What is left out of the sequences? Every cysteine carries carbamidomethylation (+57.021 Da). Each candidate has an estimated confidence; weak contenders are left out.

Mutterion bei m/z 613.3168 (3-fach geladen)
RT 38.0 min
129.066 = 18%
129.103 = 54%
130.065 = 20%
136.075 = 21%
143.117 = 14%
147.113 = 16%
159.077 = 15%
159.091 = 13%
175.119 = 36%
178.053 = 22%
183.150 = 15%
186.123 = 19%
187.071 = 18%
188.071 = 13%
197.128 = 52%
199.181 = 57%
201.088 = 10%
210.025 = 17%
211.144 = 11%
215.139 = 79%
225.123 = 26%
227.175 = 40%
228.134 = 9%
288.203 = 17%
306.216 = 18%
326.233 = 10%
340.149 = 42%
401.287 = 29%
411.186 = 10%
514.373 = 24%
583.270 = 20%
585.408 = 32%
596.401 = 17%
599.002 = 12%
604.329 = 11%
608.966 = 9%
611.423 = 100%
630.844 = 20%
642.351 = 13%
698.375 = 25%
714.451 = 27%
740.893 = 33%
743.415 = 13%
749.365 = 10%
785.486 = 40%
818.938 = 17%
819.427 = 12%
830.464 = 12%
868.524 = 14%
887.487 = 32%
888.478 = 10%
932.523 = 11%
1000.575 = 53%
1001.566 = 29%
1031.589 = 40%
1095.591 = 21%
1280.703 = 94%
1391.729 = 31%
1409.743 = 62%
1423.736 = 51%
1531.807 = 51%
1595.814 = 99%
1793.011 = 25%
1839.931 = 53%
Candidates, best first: {"EIDAEGKYM(+15.99)AEALLLR": "very strong"}
Modified residues: oxidation on M9 | Precursor error: -0.3 ppm | Intensity explained: 45% | Precursor neutral mass: 1836.929 Da | Residues whose order the peaks leave open: E1-I2, G6-K7
Peak identities: y1 +R at 175.12, y2 +L at 288.20, y3 +L at 401.29, y4 +L at 514.37, y5 +A at 585.41, y6 +E at 714.45, y7 +A at 785.49, y8 +M(+15.99) at 932.52, y9 +Y at 1095.59, y11 +GK at 1280.70, y12 +E at 1409.74, y13++ +A at 740.89, y14 +D at 1595.81, y8-CH4SO at 868.52, y9-CH4SO at 1031.59, y12-H2O at 1391.73, y14-CH4SO at 1531.81, b2-H2O at 225.12, b3-H2O at 340.15, b4-H2O at 411.19, a2 at 215.14, immonium Y at 136.08

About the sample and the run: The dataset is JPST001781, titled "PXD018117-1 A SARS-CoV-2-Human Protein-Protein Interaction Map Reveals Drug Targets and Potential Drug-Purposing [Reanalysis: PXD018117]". Affinity-purification mass spectrometry was used to map physical interactions between 26 SARS-CoV-2 proteins, used as baits, and human host proteins in cultured human cells, to find druggable host factors. Tagged SARS-CoV-2 proteins expressed in human cells, affinity purified with interacting host proteins, digested and analysed by LC-MS/MS on a Q Exactive Plus; results processed with MaxQuant. Protein cleavage by trypsin. Recorded on Q Exactive Plus.